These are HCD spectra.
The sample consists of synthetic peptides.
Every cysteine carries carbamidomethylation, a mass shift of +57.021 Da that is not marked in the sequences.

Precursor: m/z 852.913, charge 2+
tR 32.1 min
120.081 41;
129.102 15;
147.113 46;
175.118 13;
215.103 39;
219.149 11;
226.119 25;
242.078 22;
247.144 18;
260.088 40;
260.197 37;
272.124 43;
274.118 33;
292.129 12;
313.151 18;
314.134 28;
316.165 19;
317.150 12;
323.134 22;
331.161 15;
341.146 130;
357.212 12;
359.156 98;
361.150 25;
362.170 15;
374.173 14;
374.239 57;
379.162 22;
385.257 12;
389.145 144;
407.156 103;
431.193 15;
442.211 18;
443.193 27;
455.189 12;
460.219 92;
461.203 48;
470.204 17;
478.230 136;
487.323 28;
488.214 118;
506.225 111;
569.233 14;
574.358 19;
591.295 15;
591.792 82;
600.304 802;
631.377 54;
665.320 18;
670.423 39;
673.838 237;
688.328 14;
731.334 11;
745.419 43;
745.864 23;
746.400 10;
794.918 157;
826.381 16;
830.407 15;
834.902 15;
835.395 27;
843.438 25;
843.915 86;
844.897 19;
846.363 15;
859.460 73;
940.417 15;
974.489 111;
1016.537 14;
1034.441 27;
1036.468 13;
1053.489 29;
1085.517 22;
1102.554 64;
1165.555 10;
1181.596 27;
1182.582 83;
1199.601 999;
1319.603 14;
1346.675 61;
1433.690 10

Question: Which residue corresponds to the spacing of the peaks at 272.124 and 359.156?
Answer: The gap amounts to 87.032; the matching residue is serine (S) at residue mass 87.032.

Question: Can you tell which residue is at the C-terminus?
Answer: Lysine, symbol K.

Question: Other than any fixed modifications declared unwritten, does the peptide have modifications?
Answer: Nope.

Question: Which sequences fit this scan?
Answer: {"VDGSFPQDNNGSLNIK": 0.99}

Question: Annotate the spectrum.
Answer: 1199.60 y11, 600.30 y11^2, 673.84 y12^2, 478.23 a5, 341.15 b4-H2O, 488.21 b5-H2O, 506.23 b5, 974.49 y9, 407.16 internal DGSF, 359.16 b4, 460.22 internal SFPQ, 843.92 prec-H2O^2, 1182.58 y11-NH3, 591.79 y11-NH3^2, 859.46 y8, 1102.55 y10, 1346.68 y12, 374.24 y3, 631.38 y6, 147.11 y1, 272.12 b3, 745.42 y7, 120.08 Imm-F, 260.09 internal DGS, 215.10 b2, 260.20 y2, 274.12 internal GSF-H2O, 487.32 y4, 1181.60 y11-H2O, 226.12 internal PQ, 745.86 y14^2, 242.08 internal DGS-H2O, 1085.52 y10-NH3, 574.36 y5, 665.32 y12-NH3^2, 129.10 y1-H2O, 846.36 b8, 591.30 y11-H2O^2, 331.16 a4, 569.23 internal PQDNN, 357.21 y3-NH3, 292.13 internal GSF, 455.19 internal PQDN, 731.33 b7, 1433.69 y13